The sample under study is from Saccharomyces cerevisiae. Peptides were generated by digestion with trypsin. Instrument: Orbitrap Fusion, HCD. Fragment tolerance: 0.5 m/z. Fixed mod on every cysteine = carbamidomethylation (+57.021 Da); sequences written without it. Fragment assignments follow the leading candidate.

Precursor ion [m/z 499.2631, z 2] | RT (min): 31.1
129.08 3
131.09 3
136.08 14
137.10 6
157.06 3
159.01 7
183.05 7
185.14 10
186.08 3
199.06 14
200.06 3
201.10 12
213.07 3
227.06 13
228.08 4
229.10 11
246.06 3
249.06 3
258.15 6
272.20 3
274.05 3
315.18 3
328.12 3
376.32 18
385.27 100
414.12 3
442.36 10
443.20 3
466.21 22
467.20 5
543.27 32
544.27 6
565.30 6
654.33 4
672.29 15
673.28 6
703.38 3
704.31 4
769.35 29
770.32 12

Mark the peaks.
m/z 185.14: y1
m/z 385.27: y3
m/z 442.36: y4
m/z 543.27: y5
m/z 672.29: y6
m/z 769.35: y7
m/z 229.10: b2
m/z 654.33: y6-H2O
m/z 376.32: y7-H2O(2+)
m/z 201.10: a2
m/z 443.20: y4 13C
m/z 544.27: y5 13C
m/z 673.28: y6 13C
m/z 770.32: y7 13C

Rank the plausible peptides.
1) LDPETGLSR[Label:13C(6)15N(4)], very high

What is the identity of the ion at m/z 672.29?
At m/z 672.29 the ion is y6, which denotes the last 6 residues (ETGLSR), charge 1+.

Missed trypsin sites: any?
There are none.

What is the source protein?
Cytosolic neutral trehalase (NTH1, P32356), residues 405 to 413.

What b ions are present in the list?
b2.